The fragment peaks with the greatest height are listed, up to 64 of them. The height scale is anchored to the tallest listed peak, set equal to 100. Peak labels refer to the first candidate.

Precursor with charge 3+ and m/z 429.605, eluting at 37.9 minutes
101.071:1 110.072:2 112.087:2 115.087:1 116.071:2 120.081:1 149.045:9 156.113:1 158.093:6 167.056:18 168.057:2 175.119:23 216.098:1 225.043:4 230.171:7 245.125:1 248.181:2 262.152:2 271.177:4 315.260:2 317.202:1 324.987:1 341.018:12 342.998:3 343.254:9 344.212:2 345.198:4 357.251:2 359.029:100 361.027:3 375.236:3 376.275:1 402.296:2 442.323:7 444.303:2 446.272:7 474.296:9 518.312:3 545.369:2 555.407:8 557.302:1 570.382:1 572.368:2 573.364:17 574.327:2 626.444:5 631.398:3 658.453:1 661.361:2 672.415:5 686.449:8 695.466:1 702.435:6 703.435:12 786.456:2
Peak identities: y1 = 175.12, b1 = 343.25, b3 = 555.41, b2 = 442.32, whole tag = 230.17, y4 = 446.27, y1-NH3 = 158.09, b4 = 626.44, y3 = 375.24, a1 = 315.26, imm(R-NH3) = 112.09, y6 = 661.36, y5 = 574.33, y2 = 262.15, y5-NH3 = 557.30, y2-NH3 = 245.13, imm(Q) = 101.07, b5-H2O = 695.47
Top candidate: (tmt)-IVLASQAISR, high, 99%
PTMs: a TMT 6/10/11-plex tag on the N-terminus | Formula: C54[13C]4H104N15[15N]O16 | Protein: Translation initiation factor eIF2B subunit delta (Eif2b4, Q63186) | Residues: 313-322 | Protein's organism: Rattus norvegicus | Neutral mass: 1285.793 Da

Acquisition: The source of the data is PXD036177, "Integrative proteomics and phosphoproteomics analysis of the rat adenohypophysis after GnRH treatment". The origin of the sample is Rattus norvegicus. Recorded for this sample: material: adenohypophysis; multiplexed conditions: negative control and GnRH (gonadorelin) treated. Enzyme used for proteolysis: trypsin. Instrument and fragmentation method: Q Exactive HF, HCD.